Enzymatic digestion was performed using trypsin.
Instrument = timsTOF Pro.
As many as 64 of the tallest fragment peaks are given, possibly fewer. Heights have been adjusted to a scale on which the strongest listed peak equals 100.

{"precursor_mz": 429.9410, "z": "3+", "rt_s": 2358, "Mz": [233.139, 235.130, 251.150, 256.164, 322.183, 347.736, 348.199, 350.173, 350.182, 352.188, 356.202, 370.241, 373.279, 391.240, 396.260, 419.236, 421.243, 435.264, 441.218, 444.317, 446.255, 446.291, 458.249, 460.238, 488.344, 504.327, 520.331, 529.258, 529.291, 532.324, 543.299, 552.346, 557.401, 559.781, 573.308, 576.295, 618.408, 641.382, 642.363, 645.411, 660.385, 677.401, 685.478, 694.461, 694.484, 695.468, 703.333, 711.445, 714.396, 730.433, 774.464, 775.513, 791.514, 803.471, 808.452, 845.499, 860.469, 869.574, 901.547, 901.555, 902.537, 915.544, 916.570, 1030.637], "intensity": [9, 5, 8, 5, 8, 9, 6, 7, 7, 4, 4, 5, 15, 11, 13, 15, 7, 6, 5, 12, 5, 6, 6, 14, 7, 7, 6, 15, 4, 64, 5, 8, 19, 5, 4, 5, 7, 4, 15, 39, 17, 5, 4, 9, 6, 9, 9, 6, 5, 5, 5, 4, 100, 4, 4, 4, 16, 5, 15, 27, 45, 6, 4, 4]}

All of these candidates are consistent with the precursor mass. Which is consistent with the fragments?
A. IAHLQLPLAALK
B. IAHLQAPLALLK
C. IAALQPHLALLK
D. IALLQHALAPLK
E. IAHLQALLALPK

IAALQPHLALLK, candidate C. b and y ions matched to peaks: 3 for A, 7 for B, 10 for C, 1 for D and 3 for E.

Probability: 0.99
What each peak is: 256.164 = b3, 347.736 = y6(2+), 348.199 = int(PHL), 373.279 = y3, 396.260 = y7(2+), 419.236 = int(PHLA), 444.317 = y4, 532.324 = int(PHLAL), 552.346 = y10(2+), 557.401 = y5, 645.411 = int(PHLALL), 694.461 = y6, 714.396 = b7-NH3, 791.514 = y7, 902.537 = y8-NH3, 915.544 = b9